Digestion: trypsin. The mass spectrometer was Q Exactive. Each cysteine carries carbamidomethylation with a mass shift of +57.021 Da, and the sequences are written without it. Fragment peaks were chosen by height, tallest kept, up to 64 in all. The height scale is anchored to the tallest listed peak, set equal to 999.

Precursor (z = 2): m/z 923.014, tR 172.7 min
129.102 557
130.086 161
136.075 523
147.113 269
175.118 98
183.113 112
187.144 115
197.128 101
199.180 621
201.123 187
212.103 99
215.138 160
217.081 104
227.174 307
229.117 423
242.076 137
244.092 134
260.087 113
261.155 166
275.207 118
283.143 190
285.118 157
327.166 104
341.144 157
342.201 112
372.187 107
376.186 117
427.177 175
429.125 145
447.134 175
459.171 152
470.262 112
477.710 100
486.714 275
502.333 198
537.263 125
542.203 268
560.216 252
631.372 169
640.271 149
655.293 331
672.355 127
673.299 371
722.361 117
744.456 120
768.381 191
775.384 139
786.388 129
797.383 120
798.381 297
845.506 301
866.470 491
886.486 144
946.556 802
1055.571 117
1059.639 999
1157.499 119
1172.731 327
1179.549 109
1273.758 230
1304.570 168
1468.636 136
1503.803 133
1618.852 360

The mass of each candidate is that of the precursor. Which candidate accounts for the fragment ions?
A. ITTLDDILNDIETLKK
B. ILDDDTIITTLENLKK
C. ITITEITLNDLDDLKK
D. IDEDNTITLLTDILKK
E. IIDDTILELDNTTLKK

It's B: ILDDDTIITTLENLKK. Ion matches (b and y): 4 for A, 17 for B, 4 for C, 4 for D and 7 for E.

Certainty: confident
Peak identities: {"147.113": "y1", "275.207": "y2", "502.333": "y4", "631.372": "y5", "744.456": "y6", "845.506": "y7", "946.556": "y8", "1059.639": "y9", "1172.731": "y10", "1273.758": "y11", "1503.803": "y13", "1618.852": "y14", "866.470": "y15++", "227.174": "b2", "342.201": "b3", "673.299": "b6", "786.388": "b7", "129.102": "y1-H2O", "130.086": "y1-NH3", "655.293": "b6-H2O", "768.381": "b7-H2O", "199.180": "a2", "187.144": "internal-TI-CO", "197.128": "internal-TI-H2O", "201.123": "internal-LD-CO", "215.138": "internal-TI", "217.081": "internal-DT", "229.117": "internal-LD", "244.092": "internal-EN", "447.134": "internal-DDDT", "459.171": "internal-LDDD", "470.262": "internal-LENL"}